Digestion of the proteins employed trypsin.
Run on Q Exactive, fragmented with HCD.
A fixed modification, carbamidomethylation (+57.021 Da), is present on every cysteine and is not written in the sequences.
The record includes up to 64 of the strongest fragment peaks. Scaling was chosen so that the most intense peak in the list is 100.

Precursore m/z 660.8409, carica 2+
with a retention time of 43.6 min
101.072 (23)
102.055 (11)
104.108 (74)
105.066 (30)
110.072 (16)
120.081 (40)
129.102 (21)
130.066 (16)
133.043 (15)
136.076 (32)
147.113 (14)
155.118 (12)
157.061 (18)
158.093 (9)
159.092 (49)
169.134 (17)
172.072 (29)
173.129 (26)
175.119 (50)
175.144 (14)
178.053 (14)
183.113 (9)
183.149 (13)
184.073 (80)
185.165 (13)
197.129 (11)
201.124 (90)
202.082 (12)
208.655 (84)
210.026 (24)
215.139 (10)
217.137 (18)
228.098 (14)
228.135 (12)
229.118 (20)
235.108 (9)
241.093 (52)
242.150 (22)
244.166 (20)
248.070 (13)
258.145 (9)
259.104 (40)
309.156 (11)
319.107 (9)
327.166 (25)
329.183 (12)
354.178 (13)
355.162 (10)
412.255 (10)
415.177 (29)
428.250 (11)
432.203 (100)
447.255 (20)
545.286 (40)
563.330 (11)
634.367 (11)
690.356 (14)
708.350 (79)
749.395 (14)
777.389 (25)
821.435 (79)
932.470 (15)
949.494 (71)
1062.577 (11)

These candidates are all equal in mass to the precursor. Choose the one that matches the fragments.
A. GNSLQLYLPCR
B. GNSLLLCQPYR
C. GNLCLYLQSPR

GNSLQLYLPCR, candidate A.

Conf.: firm, 99%
Fragment annotation: 101.072 -> imm. Q, 133.043 -> imm. C(cam), 136.076 -> imm. Y, 158.093 -> y1-NH3, 172.072 -> b2, 175.119 -> y1, 241.093 -> b3-H2O, 259.104 -> b3, 329.183 -> int. SLQ, 354.178 -> b4-H2O, 355.162 -> b4-NH3, 415.177 -> y3-NH3, 432.203 -> y3, 545.286 -> y4, 708.350 -> y5, 821.435 -> y6, 932.470 -> y7-NH3, 949.494 -> y7, 1062.577 -> y8